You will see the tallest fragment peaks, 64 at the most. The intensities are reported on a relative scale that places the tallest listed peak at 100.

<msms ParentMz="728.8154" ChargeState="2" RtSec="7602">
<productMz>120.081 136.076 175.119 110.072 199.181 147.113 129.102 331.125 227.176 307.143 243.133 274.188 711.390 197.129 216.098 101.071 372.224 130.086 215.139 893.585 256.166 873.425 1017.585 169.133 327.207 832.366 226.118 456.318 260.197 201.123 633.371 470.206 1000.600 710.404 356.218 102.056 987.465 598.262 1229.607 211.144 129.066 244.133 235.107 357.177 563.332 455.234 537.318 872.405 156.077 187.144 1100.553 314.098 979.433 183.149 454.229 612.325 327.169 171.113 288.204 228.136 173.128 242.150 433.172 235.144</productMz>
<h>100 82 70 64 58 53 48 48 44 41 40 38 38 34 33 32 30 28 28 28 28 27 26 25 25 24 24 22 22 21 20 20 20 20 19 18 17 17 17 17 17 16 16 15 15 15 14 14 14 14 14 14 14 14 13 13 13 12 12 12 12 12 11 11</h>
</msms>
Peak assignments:
120.08 → immonium F
129.10 → y1-H2O
130.09 → y1-NH3
136.08 → immonium Y
147.11 → y1
216.10 → b2
307.14 → y2
314.10 → b3-NH3
331.13 → b3
470.21 → y3
598.26 → y5
832.37 → y7
979.43 → y8
Proposed peptides:
* TNDFFSFGAYC[Carbamidomethyl]K 0.99
Modified residues: carbamidomethylation on C11
Elemental formula: C67H89N15O20S
Theoretical neutral mass: 1455.6129 Da
Precursor mass error: +2.3 ppm
Explained intensity: 31%
Backbone bonds with an ion: 8 of 11
Protein: glucuronosyltransferase (ugt-63, Q9GZD1)
Position in protein: 265-276

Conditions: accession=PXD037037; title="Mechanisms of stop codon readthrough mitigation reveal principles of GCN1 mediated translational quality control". Species in the dataset: Caenorhabditis elegans and Homo sapiens. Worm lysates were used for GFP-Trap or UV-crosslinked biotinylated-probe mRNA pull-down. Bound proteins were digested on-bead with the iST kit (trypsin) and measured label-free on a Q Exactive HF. The digestion used trypsin. Acquisition: HCD on Q Exactive HF.